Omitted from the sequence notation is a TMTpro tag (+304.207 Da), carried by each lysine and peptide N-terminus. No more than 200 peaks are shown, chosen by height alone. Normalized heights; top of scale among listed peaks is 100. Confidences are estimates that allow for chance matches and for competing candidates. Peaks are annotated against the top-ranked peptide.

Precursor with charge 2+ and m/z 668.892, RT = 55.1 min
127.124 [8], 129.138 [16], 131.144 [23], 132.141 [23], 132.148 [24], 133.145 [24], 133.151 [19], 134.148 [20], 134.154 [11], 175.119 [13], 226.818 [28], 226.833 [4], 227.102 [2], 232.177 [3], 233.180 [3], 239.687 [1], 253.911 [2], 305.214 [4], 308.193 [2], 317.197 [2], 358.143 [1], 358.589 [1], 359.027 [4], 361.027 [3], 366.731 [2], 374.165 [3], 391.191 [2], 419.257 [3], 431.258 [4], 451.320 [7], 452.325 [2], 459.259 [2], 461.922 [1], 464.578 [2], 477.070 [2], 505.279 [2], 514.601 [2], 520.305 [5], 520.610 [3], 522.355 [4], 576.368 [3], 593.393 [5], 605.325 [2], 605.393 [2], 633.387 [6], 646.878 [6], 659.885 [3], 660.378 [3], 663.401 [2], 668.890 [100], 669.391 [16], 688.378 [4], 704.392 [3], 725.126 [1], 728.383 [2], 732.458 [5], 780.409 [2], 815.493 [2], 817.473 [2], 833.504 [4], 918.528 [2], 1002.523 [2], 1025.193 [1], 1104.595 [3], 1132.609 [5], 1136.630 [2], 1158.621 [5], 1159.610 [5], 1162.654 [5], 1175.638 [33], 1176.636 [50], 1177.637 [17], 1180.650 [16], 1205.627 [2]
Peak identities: 175.119 (y(1) +R); 391.191 (y(3) +TD); 605.325 (y(5) +TI); 704.392 (y(6) +V); 817.473 (y(7) +I); 918.528 (y(8) +T); 419.257 (b(1) +N); 520.305 (b(2) +T); 633.387 (b(3) +I); 732.458 (b(4) +V); 833.504 (b(5) +T); 1162.654 (b(8) +ITD); 374.165 (y(3)-NH3); 815.493 (b(5)-H2O); 605.393 (a(3)); 659.885 (p-H2O++); 660.378 (p-NH3++); 668.890 (p++); 305.214 (whole tag); 127.124 (tag reporter); 129.138 (tag reporter); 131.144 (tag reporter); 132.141 (tag reporter); 132.148 (tag reporter); 133.145 (tag reporter); 133.151 (tag reporter); 134.148 (tag reporter); 134.154 (tag reporter); 669.391 (p++ M+1)
Peptide call: NTIVTITDR [99%]
Modified residues: only the fixed ones; Elemental formula: C51[13C]7H102N14[15N]2O19; Intensity explained: 58%; Cleavages seen: 7 of 8; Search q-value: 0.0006; Measured neutral mass: 1335.769 Da; Termini: one end was not made by the enzyme

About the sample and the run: The proteins underwent trypsin digestion. Instrument of acquisition: Orbitrap Fusion Lumos.